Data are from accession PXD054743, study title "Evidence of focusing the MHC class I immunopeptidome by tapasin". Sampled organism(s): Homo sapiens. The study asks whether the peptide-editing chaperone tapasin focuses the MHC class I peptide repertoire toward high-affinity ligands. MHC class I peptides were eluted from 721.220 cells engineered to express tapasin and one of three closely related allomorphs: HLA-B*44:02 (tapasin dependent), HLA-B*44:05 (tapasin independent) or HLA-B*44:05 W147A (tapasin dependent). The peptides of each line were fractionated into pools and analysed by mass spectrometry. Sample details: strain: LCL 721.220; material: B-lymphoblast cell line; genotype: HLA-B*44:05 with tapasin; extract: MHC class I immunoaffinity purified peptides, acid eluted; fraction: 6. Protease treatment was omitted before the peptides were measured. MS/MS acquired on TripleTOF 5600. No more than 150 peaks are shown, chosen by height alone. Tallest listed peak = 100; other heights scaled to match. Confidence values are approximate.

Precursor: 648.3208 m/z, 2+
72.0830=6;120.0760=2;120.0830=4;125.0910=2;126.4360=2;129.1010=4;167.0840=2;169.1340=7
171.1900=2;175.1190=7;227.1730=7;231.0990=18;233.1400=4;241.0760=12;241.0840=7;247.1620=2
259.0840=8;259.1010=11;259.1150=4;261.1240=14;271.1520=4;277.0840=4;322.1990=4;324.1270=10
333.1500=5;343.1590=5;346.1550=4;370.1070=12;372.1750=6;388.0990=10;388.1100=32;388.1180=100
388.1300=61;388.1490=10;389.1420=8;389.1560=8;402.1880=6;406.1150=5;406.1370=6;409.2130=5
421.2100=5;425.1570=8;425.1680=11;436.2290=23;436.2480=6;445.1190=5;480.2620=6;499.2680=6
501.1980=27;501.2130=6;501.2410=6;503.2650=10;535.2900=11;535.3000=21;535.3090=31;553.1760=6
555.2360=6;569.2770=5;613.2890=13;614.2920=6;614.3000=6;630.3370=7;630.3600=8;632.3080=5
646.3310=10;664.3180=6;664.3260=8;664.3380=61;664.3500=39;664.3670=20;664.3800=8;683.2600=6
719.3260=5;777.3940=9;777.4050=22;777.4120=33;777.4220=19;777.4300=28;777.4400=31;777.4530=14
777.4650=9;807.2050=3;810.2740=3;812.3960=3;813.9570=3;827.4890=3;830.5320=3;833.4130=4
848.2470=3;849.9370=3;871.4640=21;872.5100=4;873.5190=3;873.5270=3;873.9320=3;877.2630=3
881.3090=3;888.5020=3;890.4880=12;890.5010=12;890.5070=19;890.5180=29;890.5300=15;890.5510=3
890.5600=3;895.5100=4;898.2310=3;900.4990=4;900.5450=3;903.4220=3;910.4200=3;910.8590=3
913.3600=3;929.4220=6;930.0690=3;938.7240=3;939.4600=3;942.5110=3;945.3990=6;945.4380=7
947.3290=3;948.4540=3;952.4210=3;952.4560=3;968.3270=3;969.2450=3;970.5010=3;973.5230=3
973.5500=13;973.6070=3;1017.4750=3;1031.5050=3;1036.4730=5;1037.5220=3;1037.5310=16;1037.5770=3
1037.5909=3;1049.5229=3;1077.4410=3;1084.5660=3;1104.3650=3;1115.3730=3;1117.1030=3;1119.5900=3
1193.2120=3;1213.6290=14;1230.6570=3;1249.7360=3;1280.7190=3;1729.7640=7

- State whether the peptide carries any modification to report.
  Yes, the peptide is modified: oxidation on M3.

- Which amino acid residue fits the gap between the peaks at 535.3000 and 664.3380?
  The spacing comes out at 129.0380. That corresponds to glutamate (E), residue mass 129.0426.

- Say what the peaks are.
  m/z 388.1180: b3-H2O
m/z 664.3380: y5
m/z 501.1980: b4-H2O
m/z 436.2290: y3
m/z 535.3000: y4
m/z 777.4220: y6
m/z 890.5070: y7
m/z 231.0990: a2
m/z 1037.5310: y8
m/z 973.5500: y8-CH4SO
m/z 646.3310: y5-H2O
m/z 241.0840: b2-H2O
m/z 343.1590: int(EVN)
m/z 120.0830: imm. F

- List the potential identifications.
  - EEM[Oxidation]LLEVNRF (confident)

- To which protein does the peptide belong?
  Choline kinase alpha (CHKA, P35790), residues 403 to 412.